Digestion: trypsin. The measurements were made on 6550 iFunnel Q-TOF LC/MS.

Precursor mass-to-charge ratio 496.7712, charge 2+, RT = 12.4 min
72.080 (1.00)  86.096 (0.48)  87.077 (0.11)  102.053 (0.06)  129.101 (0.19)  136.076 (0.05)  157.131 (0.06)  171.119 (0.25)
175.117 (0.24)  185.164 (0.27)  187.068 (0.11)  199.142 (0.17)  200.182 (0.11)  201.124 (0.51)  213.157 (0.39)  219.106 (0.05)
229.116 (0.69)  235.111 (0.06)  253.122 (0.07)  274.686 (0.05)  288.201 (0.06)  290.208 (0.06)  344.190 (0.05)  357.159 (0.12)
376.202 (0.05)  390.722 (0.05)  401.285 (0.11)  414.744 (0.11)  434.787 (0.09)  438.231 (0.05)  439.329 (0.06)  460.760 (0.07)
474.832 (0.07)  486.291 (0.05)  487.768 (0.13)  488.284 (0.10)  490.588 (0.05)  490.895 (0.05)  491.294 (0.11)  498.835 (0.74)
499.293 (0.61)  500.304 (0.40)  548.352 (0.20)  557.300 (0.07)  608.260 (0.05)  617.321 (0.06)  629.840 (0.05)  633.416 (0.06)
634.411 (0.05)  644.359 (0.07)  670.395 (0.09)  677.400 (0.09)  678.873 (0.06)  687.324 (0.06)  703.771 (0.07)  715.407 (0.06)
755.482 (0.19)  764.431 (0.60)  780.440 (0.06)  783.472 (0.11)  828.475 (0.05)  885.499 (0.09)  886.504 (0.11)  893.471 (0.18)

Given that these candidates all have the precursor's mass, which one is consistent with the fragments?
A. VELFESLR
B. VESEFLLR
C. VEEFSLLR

B
Matching the b and y ions to the spectrum gives 5 for A, 9 for B and 6 for C.

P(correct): 0.99
Peaks accounted for: [(72.080, "imm. V"), (86.096, "imm. L/I"), (102.053, "imm. E"), (175.117, "y1"), (201.124, "a2"), (229.116, "b2"), (274.686, "y4^2"), (288.201, "y2"), (401.285, "y3"), (438.231, "y7-H2O^2"), (487.768, "prec-H2O^2"), (548.352, "y4"), (677.400, "y5"), (687.324, "b6-H2O"), (764.431, "y6"), (893.471, "y7")]